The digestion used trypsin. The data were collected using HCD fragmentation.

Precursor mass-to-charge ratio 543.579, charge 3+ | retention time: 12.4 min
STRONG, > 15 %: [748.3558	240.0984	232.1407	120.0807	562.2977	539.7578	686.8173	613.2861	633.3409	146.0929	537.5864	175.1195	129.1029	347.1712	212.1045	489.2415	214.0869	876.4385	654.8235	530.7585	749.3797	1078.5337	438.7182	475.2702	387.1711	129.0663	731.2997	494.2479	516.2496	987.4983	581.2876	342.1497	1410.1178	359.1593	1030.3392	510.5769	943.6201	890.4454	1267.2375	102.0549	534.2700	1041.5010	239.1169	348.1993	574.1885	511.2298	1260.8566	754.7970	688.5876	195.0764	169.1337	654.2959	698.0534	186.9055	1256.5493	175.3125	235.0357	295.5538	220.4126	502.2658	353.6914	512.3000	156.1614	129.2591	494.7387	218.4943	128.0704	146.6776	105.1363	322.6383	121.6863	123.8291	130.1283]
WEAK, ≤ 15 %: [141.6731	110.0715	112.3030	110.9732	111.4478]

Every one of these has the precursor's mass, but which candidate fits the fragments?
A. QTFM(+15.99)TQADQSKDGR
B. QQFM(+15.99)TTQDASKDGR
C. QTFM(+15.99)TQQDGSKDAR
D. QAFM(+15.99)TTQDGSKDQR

B: QQFM(+15.99)TTQDASKDGR. Matched b and y fragment ions: 6 for A, 13 for B, 4 for C and 3 for D.

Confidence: 99%
Peak identities: y7 = 748.3558, b2-NH3 = 240.0984, y2 = 232.1407, imm F = 120.0807, y5 = 562.2977, y10++ = 539.7578, y12++ = 686.8173, y11++ = 613.2861, y6 = 633.3409, prec-H2O+++ = 537.5864, y1 = 175.1195, y3 = 347.1712, y9++ = 489.2415, y8 = 876.4385, y12-CH4SO++ = 654.8235, y10-H2O++ = 530.7585, y10 = 1078.5337, y8++ = 438.7182, y4 = 475.2702, b3-NH3 = 387.1711, y11-CH4SO++ = 581.2876, b2-H2O = 239.1169